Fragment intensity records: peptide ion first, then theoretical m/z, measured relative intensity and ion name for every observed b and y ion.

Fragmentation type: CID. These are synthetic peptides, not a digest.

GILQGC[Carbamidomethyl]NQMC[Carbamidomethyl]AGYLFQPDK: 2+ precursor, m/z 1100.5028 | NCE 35
mz 359.193 intens 72 <y3>
mz 412.255 intens 6 <b4>
mz 469.277 intens 14 <b5>
mz 487.251 intens 26 <y4>
mz 599.782 intens 5 <y10(2+)>
mz 629.308 intens 3 <b6>
mz 634.320 intens 43 <y5>
mz 665.302 intens 1 <y11(2+)>
mz 729.331 intens 11 <y12(2+)>
mz 743.350 intens 7 <b7>
mz 747.404 intens 71 <y6>
mz 786.353 intens 4 <y13(2+)>
mz 866.368 intens 6 <y14(2+)>
mz 871.409 intens 11 <b8>
mz 894.879 intens 14 <y15(2+)>
mz 910.467 intens 21 <y7>
mz 958.908 intens 68 <y16(2+)>
mz 967.488 intens 97 <y8>
mz 1002.450 intens 30 <b9>
mz 1015.450 intens 82 <y17(2+)>
mz 1038.526 intens 44 <y9>
mz 1071.992 intens 10 <y18(2+)>
mz 1162.480 intens 17 <b10>
mz 1198.556 intens 87 <y10>
mz 1233.517 intens 27 <b11>
mz 1290.539 intens 7 <b12>
mz 1329.597 intens 62 <y11>
mz 1453.602 intens 35 <b13>
mz 1457.655 intens 19 <y12>
mz 1566.686 intens 27 <b14>
mz 1571.698 intens 27 <y13>
mz 1713.755 intens 38 <b15>
mz 1731.729 intens 6 <y14>
mz 1788.750 intens 42 <y15>
mz 1841.813 intens 100 <b16>
mz 1916.809 intens 2 <y16>
mz 1938.866 intens 2 <b17>

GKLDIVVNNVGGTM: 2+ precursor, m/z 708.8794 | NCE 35
mz 251.106 intens 4 <y2>
mz 299.208 intens 4 <b3>
mz 308.127 intens 2 <y3>
mz 365.149 intens 4 <y4>
mz 414.235 intens 11 <b4>
mz 464.217 intens 11 <y5>
mz 526.809 intens 11 <b10(2+)>
mz 527.319 intens 55 <b5>
mz 555.319 intens 2 <b11(2+)>
mz 578.260 intens 16 <y6>
mz 626.387 intens 100 <b6>
mz 634.354 intens 16 <b13(2+)>
mz 680.369 intens 8 <y13(2+)>
mz 692.303 intens 67 <y7>
mz 725.456 intens 93 <b7>
mz 791.372 intens 65 <y8>
mz 839.499 intens 18 <b8>
mz 890.440 intens 54 <y9>
mz 953.541 intens 16 <b9>
mz 1003.524 intens 7 <y10>
mz 1052.610 intens 64 <b10>
mz 1109.631 intens 20 <b11>
mz 1118.551 intens 4 <y11>
mz 1166.653 intens 14 <b12>
mz 1231.635 intens 5 <y12>
mz 1267.700 intens 4 <b13>

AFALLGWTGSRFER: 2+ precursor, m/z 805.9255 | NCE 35
mz 290.150 intens 31 <b3>
mz 304.162 intens 2 <y2>
mz 403.234 intens 15 <b4>
mz 426.720 intens 3 <y7(2+)>
mz 451.230 intens 14 <y3>
mz 516.318 intens 12 <b5>
mz 519.759 intens 8 <y8(2+)>
mz 548.270 intens 17 <y9(2+)>
mz 573.340 intens 7 <b6>
mz 580.814 intens 3 <b11(2+)>
mz 604.812 intens 19 <y10(2+)>
mz 607.331 intens 4 <y4>
mz 654.348 intens 3 <b12(2+)>
mz 661.354 intens 23 <y11(2+)>
mz 694.363 intens 4 <y5>
mz 696.873 intens 18 <y12(2+)>
mz 751.385 intens 16 <y6>
mz 759.419 intens 19 <b7>
mz 770.407 intens 13 <y13(2+)>
mz 852.432 intens 17 <y7>
mz 860.466 intens 4 <b8>
mz 917.488 intens 1 <b9>
mz 1004.520 intens 4 <b10>
mz 1038.512 intens 10 <y8>
mz 1095.533 intens 23 <y9>
mz 1160.621 intens 14 <b11>
mz 1208.617 intens 11 <y10>
mz 1307.690 intens 7 <b12>
mz 1321.701 intens 1 <y11>
mz 1392.738 intens 2 <y12>
mz 1436.732 intens 100 <b13>

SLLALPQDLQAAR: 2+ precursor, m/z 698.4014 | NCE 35
mz 314.207 intens 6 <b3>
mz 317.193 intens 2 <y3>
mz 385.245 intens 15 <b4>
mz 445.252 intens 2 <y4>
mz 449.741 intens 7 <y8(2+)>
mz 498.329 intens 30 <b5>
mz 506.283 intens 5 <y9(2+)>
mz 558.336 intens 1 <y5>
mz 598.343 intens 10 <y11(2+)>
mz 673.363 intens 2 <y6>
mz 801.421 intens 1 <y7>
mz 898.474 intens 100 <y8>
mz 951.551 intens 2 <b9>
mz 1011.558 intens 12 <y9>
mz 1079.609 intens 2 <b10>
mz 1082.595 intens 6 <y10>
mz 1150.647 intens 1 <b11>
mz 1221.684 intens 2 <b12>

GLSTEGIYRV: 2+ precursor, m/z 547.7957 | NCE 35
mz 171.113 intens 3 <b2>
mz 258.145 intens 3 <b3>
mz 274.187 intens 8 <y2>
mz 419.227 intens 1 <y7(2+)>
mz 437.251 intens 25 <y3>
mz 462.743 intens 15 <y8(2+)>
mz 488.235 intens 13 <b5>
mz 489.256 intens 100 <b9(2+)>
mz 607.356 intens 37 <y5>
mz 658.341 intens 9 <b7>
mz 736.399 intens 10 <y6>
mz 821.404 intens 4 <b8>
mz 837.446 intens 6 <y7>
mz 924.479 intens 11 <y8>
mz 977.505 intens 4 <b9>

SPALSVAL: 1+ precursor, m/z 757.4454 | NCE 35
mz 256.129 intens 3 <b3>
mz 369.213 intens 24 <b4>
mz 389.239 intens 2 <y4>
mz 456.245 intens 16 <b5>
mz 502.324 intens 23 <y5>
mz 555.314 intens 67 <b6>
mz 573.361 intens 3 <y6>
mz 626.351 intens 100 <b7>
mz 670.413 intens 2 <y7>

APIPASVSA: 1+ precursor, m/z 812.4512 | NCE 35
mz 379.234 intens 6 <b4>
mz 450.271 intens 8 <b5>
mz 531.277 intens 100 <y6>
mz 537.303 intens 4 <b6>
mz 636.372 intens 37 <b7>
mz 644.361 intens 5 <y7>
mz 723.404 intens 11 <b8>
mz 741.414 intens 2 <y8>

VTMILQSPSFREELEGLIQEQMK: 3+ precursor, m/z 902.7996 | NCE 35
mz 278.153 intens 2 <y2>
mz 332.164 intens 4 <b3>
mz 388.702 intens 3 <y6(2+)>
mz 406.212 intens 4 <y3>
mz 445.248 intens 9 <b4>
mz 473.755 intens 2 <y8(2+)>
mz 535.254 intens 15 <y4>
mz 538.276 intens 4 <y9(2+)>
mz 558.332 intens 9 <b5>
mz 594.818 intens 1 <y10(2+)>
mz 630.842 intens 2 <b11(2+)>
mz 659.340 intens 5 <y11(2+)>
mz 663.313 intens 30 <y5>
mz 686.391 intens 14 <b6>
mz 695.363 intens 4 <b12(2+)>
mz 723.861 intens 2 <y12(2+)>
mz 759.885 intens 10 <b13(2+)>
mz 773.423 intens 12 <b7>
mz 776.397 intens 44 <y6>
mz 801.911 intens 9 <y13(2+)>
mz 816.427 intens 16 <b14(2+)>
mz 875.446 intens 9 <y14(2+)>
mz 880.948 intens 21 <b15(2+)>
mz 889.481 intens 9 <y7>
mz 909.459 intens 8 <b16(2+)>
mz 918.962 intens 2 <y15(2+)>
mz 946.503 intens 33 <y8>
mz 957.507 intens 18 <b9>
mz 966.001 intens 46 <b17(2+)>
mz 967.488 intens 38 <y16(2+)>
mz 1011.004 intens 98 <y17(2+)>
mz 1022.543 intens 33 <b18(2+)>
mz 1075.545 intens 100 <y9>
mz 1086.572 intens 21 <b19(2+)>
mz 1104.576 intens 3 <b10>
mz 1131.575 intens 82 <y19(2+)>
mz 1151.093 intens 14 <b20(2+)>
mz 1188.629 intens 32 <y10>
mz 1215.123 intens 6 <b21(2+)>
mz 1253.638 intens 19 <y21(2+)>
mz 1260.677 intens 3 <b11>
mz 1280.643 intens 24 <b22(2+)>
mz 1304.161 intens 1 <y22(2+)>
mz 1317.672 intens 2 <y11>
mz 1518.762 intens 3 <b13>
mz 1631.846 intens 2 <b14>

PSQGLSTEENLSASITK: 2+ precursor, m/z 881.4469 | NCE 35
mz 313.151 intens 9 <b3>
mz 361.245 intens 3 <y3>
mz 370.172 intens 6 <b4>
mz 448.277 intens 17 <y4>
mz 481.761 intens 2 <y9(2+)>
mz 483.256 intens 16 <b5>
mz 519.314 intens 12 <y5>
mz 570.288 intens 9 <b6>
mz 596.806 intens 2 <y11(2+)>
mz 606.346 intens 30 <y6>
mz 640.322 intens 3 <y12(2+)>
mz 671.336 intens 5 <b7>
mz 696.864 intens 4 <y13(2+)>
mz 719.430 intens 14 <y7>
mz 725.375 intens 6 <y14(2+)>
mz 789.404 intens 21 <y15(2+)>
mz 800.378 intens 12 <b8>
mz 833.473 intens 37 <y8>
mz 929.421 intens 10 <b9>
mz 962.515 intens 37 <y9>
mz 1043.464 intens 7 <b10>
mz 1091.558 intens 36 <y10>
mz 1156.548 intens 15 <b11>
mz 1192.606 intens 46 <y11>
mz 1243.580 intens 12 <b12>
mz 1279.638 intens 100 <y12>
mz 1314.617 intens 8 <b13>
mz 1392.722 intens 14 <y13>
mz 1401.649 intens 3 <b14>
mz 1449.743 intens 30 <y14>
mz 1514.733 intens 4 <b15>
mz 1577.802 intens 1 <y15>
mz 1615.781 intens 5 <b16>
mz 1664.834 intens 2 <y16>